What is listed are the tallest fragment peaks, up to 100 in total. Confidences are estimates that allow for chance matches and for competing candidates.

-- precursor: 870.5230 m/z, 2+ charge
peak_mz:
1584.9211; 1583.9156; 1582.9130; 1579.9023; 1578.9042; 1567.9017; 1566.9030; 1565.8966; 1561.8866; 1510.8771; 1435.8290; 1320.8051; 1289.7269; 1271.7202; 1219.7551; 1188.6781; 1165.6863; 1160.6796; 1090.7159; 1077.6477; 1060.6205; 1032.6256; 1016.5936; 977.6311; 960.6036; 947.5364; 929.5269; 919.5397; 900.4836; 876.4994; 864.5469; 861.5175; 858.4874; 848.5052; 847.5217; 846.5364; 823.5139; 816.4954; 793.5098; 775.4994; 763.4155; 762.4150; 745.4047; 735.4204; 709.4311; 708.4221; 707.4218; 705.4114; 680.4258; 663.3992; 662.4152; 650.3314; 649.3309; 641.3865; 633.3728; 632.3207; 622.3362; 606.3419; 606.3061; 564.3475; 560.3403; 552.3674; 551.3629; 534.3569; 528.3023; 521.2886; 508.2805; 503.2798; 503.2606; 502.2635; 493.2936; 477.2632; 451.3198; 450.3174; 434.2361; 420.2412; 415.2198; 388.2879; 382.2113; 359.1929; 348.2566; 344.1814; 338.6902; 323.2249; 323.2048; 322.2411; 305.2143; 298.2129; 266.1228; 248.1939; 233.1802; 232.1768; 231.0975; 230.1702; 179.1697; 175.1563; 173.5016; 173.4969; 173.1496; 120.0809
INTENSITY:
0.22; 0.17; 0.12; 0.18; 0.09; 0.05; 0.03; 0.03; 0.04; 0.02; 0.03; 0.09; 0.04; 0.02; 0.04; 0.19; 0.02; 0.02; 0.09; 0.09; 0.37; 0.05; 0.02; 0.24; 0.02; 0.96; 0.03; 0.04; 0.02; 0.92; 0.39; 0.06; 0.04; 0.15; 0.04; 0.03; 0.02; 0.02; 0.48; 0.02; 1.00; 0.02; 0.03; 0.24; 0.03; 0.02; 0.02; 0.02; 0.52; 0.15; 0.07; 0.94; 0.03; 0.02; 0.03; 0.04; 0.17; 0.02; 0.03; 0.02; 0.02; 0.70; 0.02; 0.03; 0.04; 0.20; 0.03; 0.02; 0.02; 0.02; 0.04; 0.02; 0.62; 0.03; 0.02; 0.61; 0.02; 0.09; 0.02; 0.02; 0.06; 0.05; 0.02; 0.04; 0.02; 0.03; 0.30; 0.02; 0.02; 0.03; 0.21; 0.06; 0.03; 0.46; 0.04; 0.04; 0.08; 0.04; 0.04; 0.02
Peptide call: (tmtpro)-DTELLALQTK(tmtpro)
Confidence in the match: 0.99
Alternative assignments: -
Calculated monoisotopic mass: 1739.0326 Da; Explained intensity: 77%; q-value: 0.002; Taxon: Rattus norvegicus; Order not fixed by the main ion series: none
Explained peaks:
- b4, 763.4155
- b6, 947.5364
- b3, 650.3314
- b5, 876.4994
- y2, 552.3674
- y1, 451.3198
- b1, 420.2412
- y3, 680.4258
- y4, 793.5098
- y5, 864.5469
- b7, 1060.6205
- tag ion, 305.2143
- y6, 977.6311
- a4, 735.4204
- b2, 521.2886
- b8, 1188.6781
- a3, 622.3362
- y3-NH3, 663.3992
- a5, 848.5052
- y7, 1090.7159
- y9, 1320.8051
- y3-H2O, 662.4152
- prec-H2O 2+, 861.5175
- a7, 1032.6256
- int. TEL, 344.1814
- b3-H2O, 632.3207
- b5-H2O, 858.4874
- a2, 493.2936
- y8, 1219.7551
- a6, 919.5397
- b9, 1289.7269
- y5-NH3, 847.5217
- int. TE, 231.0975
- y2-H2O, 534.3569
- y5-H2O, 846.5364
- b6-H2O, 929.5269
- b4-H2O, 745.4047
- b2-H2O, 503.2798
- b9-H2O, 1271.7202
- y6-NH3, 960.6036
- int. LLA, 298.2129
- y4-H2O, 775.4994
- a8, 1160.6796

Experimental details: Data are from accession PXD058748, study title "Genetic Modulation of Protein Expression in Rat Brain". The sample material stems from Rattus norvegicus. Conditions of this sample: material: whole brain. Digestion was done with trypsin. Mass spectrometer Orbitrap Fusion, fragmentation HCD.